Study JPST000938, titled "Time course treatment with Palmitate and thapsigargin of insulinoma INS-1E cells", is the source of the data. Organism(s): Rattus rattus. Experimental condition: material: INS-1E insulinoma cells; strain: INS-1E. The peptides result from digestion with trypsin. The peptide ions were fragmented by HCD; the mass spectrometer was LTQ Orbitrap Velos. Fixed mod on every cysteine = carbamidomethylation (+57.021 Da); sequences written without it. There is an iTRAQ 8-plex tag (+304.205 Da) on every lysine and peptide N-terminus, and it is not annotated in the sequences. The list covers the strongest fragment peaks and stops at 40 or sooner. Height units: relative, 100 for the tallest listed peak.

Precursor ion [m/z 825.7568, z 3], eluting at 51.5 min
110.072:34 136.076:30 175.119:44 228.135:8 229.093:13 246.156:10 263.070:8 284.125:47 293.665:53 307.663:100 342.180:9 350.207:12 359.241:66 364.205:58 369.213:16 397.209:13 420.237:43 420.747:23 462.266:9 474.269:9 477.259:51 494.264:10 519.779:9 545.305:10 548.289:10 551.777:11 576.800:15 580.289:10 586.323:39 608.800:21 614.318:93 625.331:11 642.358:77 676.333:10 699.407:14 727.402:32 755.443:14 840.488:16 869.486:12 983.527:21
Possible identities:
- DGHLLM[Oxidation]DGGYINNLPADIAR	almost certain
Modified residues: oxidation on M6 | Molecular formula: C100[13C]7H171N30[15N]O34S | Calculated mass: 2474.2531 Da | Mass error: -1.8 ppm | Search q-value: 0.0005 | Residues the ladder does not order: Y10-I11
Annotated peaks:
110.07  H immonium
136.08  Y immonium
175.12  y1
228.14  internal IN
229.09  internal NN
246.16  y2
263.07  internal M[Oxidation]D
284.13  internal PAD
307.66  b3 2+
342.18  internal INN
359.24  y3
364.21  b4 2+
369.21  y7-H2O 2+
397.21  internal LPAD
420.24  b1
420.75  b5 2+
474.27  y4
477.26  b2
494.26  b6 2+
545.31  y5
551.78  b7 2+
580.29  b8 2+
586.32  a3
608.80  b9 2+
614.32  b3
625.33  y6-NH3
642.36  y6
699.41  a4
727.40  b4
755.44  y7
840.49  b5
869.49  y8
983.53  y9